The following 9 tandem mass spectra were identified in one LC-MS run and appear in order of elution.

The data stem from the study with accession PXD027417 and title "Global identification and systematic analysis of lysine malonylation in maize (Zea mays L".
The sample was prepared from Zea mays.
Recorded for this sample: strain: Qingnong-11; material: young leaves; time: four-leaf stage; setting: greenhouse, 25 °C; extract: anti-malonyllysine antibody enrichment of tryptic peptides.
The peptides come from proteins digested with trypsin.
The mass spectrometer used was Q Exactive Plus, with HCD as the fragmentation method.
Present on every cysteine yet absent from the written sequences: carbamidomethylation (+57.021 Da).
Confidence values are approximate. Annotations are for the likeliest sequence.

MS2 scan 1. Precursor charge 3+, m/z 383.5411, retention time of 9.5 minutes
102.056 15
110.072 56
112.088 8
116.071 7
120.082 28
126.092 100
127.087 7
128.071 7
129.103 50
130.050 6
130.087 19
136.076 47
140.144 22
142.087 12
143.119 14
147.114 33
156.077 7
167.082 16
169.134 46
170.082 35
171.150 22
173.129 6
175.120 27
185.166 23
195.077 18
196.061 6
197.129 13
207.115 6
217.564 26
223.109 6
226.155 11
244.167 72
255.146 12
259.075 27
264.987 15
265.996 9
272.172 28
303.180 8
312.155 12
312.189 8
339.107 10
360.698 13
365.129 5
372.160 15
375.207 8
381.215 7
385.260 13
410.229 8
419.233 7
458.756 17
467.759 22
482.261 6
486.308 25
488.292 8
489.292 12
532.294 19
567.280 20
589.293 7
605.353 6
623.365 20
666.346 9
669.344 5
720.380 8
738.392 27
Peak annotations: 110.072 -> imm H; 112.088 -> imm R-NH3; 175.120 -> y1; 255.146 -> y2-NH3; 272.172 -> y2; 303.180 -> y5-H2O++; 312.155 -> b2; 312.189 -> y5++; 360.698 -> y6-H2O++; 385.260 -> y3; 410.229 -> y7-H2O++; 419.233 -> y7++; 458.756 -> y8-H2O++; 467.759 -> y8++; 486.308 -> y4; 605.353 -> y5-H2O; 623.365 -> y5; 720.380 -> y6-H2O; 738.392 -> y6
Likeliest peptide: K(mal)PVDHTLPR - confident

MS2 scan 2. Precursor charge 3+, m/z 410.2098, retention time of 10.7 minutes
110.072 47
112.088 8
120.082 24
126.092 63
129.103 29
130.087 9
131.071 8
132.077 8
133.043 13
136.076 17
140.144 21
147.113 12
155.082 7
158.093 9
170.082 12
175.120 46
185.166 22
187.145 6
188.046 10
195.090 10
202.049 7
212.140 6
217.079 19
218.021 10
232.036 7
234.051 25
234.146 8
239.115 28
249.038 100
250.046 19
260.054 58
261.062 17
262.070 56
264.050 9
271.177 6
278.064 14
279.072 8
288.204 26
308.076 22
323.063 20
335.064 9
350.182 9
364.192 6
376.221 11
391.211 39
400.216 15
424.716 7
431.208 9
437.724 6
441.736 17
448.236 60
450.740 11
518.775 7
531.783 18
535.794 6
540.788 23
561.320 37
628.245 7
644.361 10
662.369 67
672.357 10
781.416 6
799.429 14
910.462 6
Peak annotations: 110.072 -> imm H; 112.088 -> imm R-NH3; 133.043 -> imm C(cam); 158.093 -> y1-NH3; 175.120 -> y1; 271.177 -> y2-NH3; 288.204 -> y2; 400.216 -> y6++; 431.208 -> y3-NH3; 441.736 -> y7-H2O++; 448.236 -> y3; 450.740 -> y7++; 561.320 -> y4; 644.361 -> y5-H2O; 662.369 -> y5; 781.416 -> y6-H2O; 799.429 -> y6
Likeliest peptide: NK(mal)THTLCIR - confident

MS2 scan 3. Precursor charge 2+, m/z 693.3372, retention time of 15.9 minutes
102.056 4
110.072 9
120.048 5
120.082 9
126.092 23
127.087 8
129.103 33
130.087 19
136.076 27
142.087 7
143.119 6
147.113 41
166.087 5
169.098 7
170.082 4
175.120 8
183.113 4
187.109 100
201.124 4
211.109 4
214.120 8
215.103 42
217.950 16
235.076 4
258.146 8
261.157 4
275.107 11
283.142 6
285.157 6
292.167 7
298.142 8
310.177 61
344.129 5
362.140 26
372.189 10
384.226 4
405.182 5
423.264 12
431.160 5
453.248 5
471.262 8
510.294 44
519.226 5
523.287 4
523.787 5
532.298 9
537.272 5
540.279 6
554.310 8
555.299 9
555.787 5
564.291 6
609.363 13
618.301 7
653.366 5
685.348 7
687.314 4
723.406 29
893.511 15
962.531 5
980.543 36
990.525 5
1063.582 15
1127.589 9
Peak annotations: 129.103 -> y1-H2O; 130.087 -> y1-NH3; 136.076 -> imm Y; 147.113 -> y1; 183.113 -> internal SI-H2O; 187.109 -> a2; 201.124 -> internal SI; 214.120 -> internal NV; 215.103 -> b2; 235.076 -> internal M(ox)S; 292.167 -> y2-H2O; 298.142 -> b3-CH4SO; 310.177 -> y2; 344.129 -> b3-H2O; 362.140 -> b3; 423.264 -> y3; 431.160 -> b4-H2O; 510.294 -> y4; 609.363 -> y5; 723.406 -> y6
Likeliest peptide: DVM(ox)SK(mal)NVSIYK - confident

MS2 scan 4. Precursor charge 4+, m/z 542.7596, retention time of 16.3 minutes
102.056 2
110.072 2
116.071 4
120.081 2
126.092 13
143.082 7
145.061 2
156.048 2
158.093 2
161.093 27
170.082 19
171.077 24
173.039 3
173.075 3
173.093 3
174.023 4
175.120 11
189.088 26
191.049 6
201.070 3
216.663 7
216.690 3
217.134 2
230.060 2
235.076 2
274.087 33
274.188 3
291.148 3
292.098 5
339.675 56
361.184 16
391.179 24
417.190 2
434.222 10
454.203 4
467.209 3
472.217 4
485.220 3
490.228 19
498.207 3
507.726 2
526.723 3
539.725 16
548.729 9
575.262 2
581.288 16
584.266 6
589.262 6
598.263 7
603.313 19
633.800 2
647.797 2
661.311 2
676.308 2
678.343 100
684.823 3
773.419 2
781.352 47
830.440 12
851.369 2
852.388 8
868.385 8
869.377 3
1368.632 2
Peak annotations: 102.056 -> imm E; 110.072 -> imm H; 158.093 -> y1-NH3; 171.077 -> b2-CH4SO; 175.120 -> y1; 235.076 -> b2; 274.087 -> b3-H2O; 292.098 -> b3; 361.184 -> y3; 472.217 -> y4-H2O; 490.228 -> y4; 498.207 -> b10++; 539.725 -> b11-H2O++; 548.729 -> b11++; 589.262 -> b12-H2O++; 598.263 -> b12++; 603.313 -> y5; 647.797 -> b13++; 676.308 -> b14++
Likeliest peptide: M(ox)SGGDHIHSGTVVGK(mal)LEGER - confident

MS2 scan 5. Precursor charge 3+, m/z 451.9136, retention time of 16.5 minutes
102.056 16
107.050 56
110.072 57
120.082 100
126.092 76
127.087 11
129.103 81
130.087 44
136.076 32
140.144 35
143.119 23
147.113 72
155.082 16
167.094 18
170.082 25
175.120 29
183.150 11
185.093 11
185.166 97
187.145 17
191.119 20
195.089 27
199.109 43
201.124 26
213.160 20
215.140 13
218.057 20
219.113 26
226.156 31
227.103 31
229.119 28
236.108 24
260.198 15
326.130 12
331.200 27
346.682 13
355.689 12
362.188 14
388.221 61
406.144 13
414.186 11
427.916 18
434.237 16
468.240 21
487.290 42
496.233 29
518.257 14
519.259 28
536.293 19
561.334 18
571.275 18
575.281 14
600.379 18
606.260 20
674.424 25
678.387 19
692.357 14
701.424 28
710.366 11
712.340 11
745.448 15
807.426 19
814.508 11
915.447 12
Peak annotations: 110.072 -> imm H; 129.103 -> y1-H2O; 130.087 -> y1-NH3; 147.113 -> y1; 326.130 -> internal MGH; 331.200 -> y3; 388.221 -> y4; 487.290 -> y5; 600.379 -> y6; 701.424 -> y7; 814.508 -> y8
Likeliest peptide: K(mal)MGHITIVGPSK - confident

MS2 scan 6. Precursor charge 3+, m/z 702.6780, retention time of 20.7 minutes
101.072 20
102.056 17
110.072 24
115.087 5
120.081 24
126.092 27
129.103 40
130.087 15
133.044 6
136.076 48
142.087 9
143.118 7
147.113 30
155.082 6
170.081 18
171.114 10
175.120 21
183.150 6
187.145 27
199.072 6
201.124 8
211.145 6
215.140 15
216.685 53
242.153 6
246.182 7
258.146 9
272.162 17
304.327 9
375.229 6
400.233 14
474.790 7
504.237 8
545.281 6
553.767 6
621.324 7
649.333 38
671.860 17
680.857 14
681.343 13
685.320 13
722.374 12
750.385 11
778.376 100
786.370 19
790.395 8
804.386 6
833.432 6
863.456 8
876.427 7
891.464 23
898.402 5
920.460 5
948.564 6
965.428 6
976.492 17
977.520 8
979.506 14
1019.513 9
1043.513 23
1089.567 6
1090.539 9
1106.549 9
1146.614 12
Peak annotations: 101.072 -> imm Q; 102.056 -> imm E; 129.103 -> y1-H2O; 130.087 -> y1-NH3; 136.076 -> imm Y; 147.113 -> y1; 246.182 -> y2; 375.229 -> y3; 621.324 -> y5-CH4SO; 649.333 -> b5; 681.343 -> precursor-CH4SO+++; 685.320 -> y5; 722.374 -> y6-CH4SO; 750.385 -> a6; 778.376 -> b6; 786.370 -> y6; 863.456 -> a7; 891.464 -> b7; 1019.513 -> b8; 1106.549 -> b9
Likeliest peptide: RLTYDEIQSK(mal)TYM(ox)EVK - confident

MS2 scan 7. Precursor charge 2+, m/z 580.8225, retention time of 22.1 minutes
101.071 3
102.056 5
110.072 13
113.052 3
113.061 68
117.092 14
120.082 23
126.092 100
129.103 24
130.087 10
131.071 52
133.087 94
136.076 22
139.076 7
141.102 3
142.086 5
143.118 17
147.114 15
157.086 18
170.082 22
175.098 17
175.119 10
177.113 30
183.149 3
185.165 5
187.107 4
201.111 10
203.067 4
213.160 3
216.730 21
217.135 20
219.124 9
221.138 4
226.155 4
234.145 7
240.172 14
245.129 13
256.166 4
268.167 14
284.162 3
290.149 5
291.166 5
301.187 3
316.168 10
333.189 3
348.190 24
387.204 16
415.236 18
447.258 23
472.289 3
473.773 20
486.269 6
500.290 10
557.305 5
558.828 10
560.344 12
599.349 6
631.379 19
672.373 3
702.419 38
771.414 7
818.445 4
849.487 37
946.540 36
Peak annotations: 120.082 -> imm F; 129.103 -> y1-H2O; 130.087 -> y1-NH3; 147.114 -> y1; 187.107 -> a1; 234.145 -> y2; 256.166 -> internal AAI; 284.162 -> a2; 290.149 -> internal FAA; 291.166 -> y3; 316.168 -> internal PFA; 348.190 -> y4; 387.204 -> internal PFAA; 447.258 -> y5; 473.773 -> y10++; 500.290 -> internal PFAAI; 560.344 -> y6; 599.349 -> internal PFAAIV; 631.379 -> y7; 702.419 -> y8; 849.487 -> y9; 946.540 -> y10
Likeliest peptide: K(mal)PFAAIVGGSK - confident

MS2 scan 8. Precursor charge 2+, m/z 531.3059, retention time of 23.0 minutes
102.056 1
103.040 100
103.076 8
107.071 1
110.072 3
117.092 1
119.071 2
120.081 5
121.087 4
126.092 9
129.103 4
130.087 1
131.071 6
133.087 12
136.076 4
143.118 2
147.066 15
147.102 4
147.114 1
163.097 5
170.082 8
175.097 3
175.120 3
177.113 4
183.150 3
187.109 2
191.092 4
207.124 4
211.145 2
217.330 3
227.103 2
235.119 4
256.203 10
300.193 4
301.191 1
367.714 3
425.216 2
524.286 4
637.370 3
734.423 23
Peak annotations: 136.076 -> imm Y; 175.120 -> y1; 187.109 -> a1; 300.193 -> a2; 301.191 -> a2 isotope; 367.714 -> y6++; 425.216 -> y3; 524.286 -> y4; 734.423 -> y6
Likeliest peptide: K(mal)LPLVSYR - confident

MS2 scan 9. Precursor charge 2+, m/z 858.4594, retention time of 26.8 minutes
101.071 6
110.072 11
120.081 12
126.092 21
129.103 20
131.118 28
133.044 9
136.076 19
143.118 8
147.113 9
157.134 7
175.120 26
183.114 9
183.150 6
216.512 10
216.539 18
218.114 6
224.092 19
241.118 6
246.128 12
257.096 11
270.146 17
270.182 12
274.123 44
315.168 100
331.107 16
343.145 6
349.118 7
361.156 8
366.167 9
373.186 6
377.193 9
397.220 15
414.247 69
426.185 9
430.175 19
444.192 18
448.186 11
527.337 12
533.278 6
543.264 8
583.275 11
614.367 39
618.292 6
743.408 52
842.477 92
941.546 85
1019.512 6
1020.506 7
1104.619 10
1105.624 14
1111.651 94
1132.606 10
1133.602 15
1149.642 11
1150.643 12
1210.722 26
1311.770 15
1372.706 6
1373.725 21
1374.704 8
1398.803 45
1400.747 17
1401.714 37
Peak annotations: 133.044 -> imm C(cam); 175.120 -> y1; 246.128 -> a2; 274.123 -> b2; 331.107 -> internal CST-H2O; 343.145 -> b3-H2O; 349.118 -> internal CST; 361.156 -> b3; 397.220 -> y4-NH3; 414.247 -> y4; 444.192 -> b4-H2O; 448.186 -> internal CSTV; 527.337 -> y5; 543.264 -> b5-H2O; 614.367 -> y6; 743.408 -> y7; 842.477 -> y8; 941.546 -> y9
Likeliest peptide: ICSTVK(mal)VVESLPAAR - confident